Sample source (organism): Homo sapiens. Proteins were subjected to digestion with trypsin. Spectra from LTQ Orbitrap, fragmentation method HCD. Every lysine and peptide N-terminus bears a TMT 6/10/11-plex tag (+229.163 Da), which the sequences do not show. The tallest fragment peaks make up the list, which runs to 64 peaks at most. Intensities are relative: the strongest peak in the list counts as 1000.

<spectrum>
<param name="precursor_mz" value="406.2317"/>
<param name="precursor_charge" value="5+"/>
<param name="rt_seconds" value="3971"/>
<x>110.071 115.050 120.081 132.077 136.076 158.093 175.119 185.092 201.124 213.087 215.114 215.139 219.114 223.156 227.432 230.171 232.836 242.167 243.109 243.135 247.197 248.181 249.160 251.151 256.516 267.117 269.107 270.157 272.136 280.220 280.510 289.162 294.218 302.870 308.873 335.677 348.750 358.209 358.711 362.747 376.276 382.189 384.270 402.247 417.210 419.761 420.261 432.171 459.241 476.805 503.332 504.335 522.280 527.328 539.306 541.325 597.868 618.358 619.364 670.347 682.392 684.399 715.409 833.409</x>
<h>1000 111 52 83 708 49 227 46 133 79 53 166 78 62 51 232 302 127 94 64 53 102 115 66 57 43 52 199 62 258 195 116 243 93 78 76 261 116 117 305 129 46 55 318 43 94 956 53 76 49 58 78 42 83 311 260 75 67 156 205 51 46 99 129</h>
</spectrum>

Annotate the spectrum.
175.119 -> y1 | 289.162 -> y2 | 402.247 -> y3 | 539.306 -> y4 | 270.157 -> y4++ | 670.347 -> y5 | 335.677 -> y5++ | 833.409 -> y6 | 417.210 -> y6++ | 294.218 -> b1++ | 362.747 -> b2++ | 242.167 -> b2+++ | 420.261 -> b3++ | 280.510 -> b3+++ | 476.805 -> b4++ | 541.325 -> b5++ | 597.868 -> b6++ | 158.093 -> y1-NH3 | 272.136 -> y2-NH3 | 522.280 -> y4-NH3 | 215.139 -> internal-IE-CO | 223.156 -> internal-HL-CO | 243.135 -> internal-IE | 251.151 -> internal-HL | 269.107 -> internal-MH | 382.189 -> internal-MHL | 432.171 -> internal-YMH | 110.071 -> imm. H | 136.076 -> imm. Y | 230.171 -> intact tag

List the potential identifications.
1. KHDIELYMHLNR [firm, 99%]